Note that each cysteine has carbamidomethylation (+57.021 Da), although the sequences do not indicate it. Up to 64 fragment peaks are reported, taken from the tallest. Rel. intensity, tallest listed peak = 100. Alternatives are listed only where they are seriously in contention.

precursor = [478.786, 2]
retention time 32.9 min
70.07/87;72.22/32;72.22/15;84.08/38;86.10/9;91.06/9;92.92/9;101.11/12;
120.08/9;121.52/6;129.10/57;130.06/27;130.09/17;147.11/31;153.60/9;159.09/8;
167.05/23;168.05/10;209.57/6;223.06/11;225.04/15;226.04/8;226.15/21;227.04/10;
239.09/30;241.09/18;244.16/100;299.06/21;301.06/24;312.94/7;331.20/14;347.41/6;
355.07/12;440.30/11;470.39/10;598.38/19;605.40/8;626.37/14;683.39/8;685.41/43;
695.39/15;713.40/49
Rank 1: RILGWSPK (0.99)
Explained intensity: 61%
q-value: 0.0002
Taxon: Nitrospira moscoviensis
Assigned peaks:
70.07 → imm. P
84.08 → imm. K-NH3
86.10 → imm. L/I
101.11 → imm. K
129.10 → y1-H2O+
130.09 → y1-NH3+
147.11 → y1+
159.09 → imm. W
226.15 → y2-H2O+
244.16 → y2+
331.20 → y3+
440.30 → b4+
598.38 → a5+
626.37 → b5+
685.41 → a6+
695.39 → b6-H2O+
713.40 → b6+

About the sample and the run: Source species: Nitrospira moscoviensis. Sample conditions: run type: fraction series; strain: M-1; genome: NZ_CP011801.1; material: cells; medium: NOB mineral salts medium with nitrite; setting: membrane bioreactor, steady state; extract: soluble protein fraction, high pH reversed-phase fractionated; fraction: high pH fraction 7. Proteins were digested with trypsin. Source instrument: Q Exactive.